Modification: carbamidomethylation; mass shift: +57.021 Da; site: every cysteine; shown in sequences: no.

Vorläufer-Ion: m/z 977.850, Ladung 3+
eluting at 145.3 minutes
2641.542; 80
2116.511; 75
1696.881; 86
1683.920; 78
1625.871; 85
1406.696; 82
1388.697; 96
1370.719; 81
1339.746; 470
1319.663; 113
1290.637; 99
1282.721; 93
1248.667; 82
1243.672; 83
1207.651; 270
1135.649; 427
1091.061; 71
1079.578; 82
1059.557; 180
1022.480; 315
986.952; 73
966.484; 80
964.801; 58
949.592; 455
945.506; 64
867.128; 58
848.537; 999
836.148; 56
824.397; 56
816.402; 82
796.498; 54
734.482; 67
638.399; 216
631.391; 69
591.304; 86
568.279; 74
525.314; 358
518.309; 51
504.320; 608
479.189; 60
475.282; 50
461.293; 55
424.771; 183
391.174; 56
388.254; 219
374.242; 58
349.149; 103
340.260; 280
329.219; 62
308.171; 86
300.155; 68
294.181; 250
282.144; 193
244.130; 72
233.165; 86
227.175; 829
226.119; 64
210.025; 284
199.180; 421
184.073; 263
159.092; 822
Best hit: KDSFISTENLLASWGFWTPLLHGLAK - 99%
Molecular formula: C139H207N33O37
Matched intensity: 62%
Protein: GDH/6PGL endoplasmic bifunctional protein (LOC106582765, A0A1S3P282)
Annotation:
imm(W): 159.09
internal-LL-CO: 199.18
b2-H2O: 226.12
internal-LL: 227.18
b2: 244.13
internal-LHG: 308.17
y4: 388.25
internal-WGF: 391.17
y8^2: 424.77
internal-PLLHG: 518.31
y5: 525.31
b10^2: 568.28
b5: 591.30
internal-PLLHGL: 631.39
y6: 638.40
b15-H2O^2: 816.40
y8: 848.54
y9: 949.59
b9: 1022.48
y10: 1135.65
b11: 1248.67
y11: 1282.72
b12: 1319.66
y12: 1339.75
b13-H2O: 1388.70
b13: 1406.70
y15: 1683.92

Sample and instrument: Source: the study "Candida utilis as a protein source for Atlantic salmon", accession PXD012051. Source species: Salmo salar. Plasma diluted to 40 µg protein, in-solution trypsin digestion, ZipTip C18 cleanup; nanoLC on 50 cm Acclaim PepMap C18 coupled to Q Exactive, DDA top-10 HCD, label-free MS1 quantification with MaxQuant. Recorded for this sample: material: blood plasma. The proteins underwent trypsin digestion. MS instrument: Q Exactive.